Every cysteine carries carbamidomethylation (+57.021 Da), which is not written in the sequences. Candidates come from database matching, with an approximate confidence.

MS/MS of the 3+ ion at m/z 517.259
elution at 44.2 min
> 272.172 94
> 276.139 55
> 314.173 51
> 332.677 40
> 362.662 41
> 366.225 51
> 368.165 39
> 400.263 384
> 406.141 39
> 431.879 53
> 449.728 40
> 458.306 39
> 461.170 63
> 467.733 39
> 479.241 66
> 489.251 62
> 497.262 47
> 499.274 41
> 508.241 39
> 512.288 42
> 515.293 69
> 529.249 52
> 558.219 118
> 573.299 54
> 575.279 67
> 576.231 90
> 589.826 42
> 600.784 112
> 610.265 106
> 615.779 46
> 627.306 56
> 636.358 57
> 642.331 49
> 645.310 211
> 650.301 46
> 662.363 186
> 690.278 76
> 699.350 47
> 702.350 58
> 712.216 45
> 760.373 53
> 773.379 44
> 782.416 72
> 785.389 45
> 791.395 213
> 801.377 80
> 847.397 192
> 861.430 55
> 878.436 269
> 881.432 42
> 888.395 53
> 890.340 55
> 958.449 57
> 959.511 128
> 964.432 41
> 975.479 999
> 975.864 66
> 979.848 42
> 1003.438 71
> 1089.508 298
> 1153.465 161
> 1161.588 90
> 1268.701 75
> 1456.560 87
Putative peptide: FLAENPSEFDPRK
Confidence in the match: confident
Lower-ranked matches: none
Modifications: none
Formula: C70H104N18O22
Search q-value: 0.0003
Neutral mass: 1548.755 Da
Order taken from the database: F1-L2, A3-E4, P11-K13
What each peak is:
y8 975.479
y3 400.263
y9 1089.508
y7 878.436
y6 791.395
y11^2 645.310
y5 662.363
y10-H2O^2 600.784
int(PSEFD) 576.231
y4 515.293
b5 575.279
y8-H2O^2 479.241
y8-NH3 958.449
b8 888.395
y6-H2O 773.379

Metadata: Proteolysis: trypsin. Instrument: timsTOF Pro.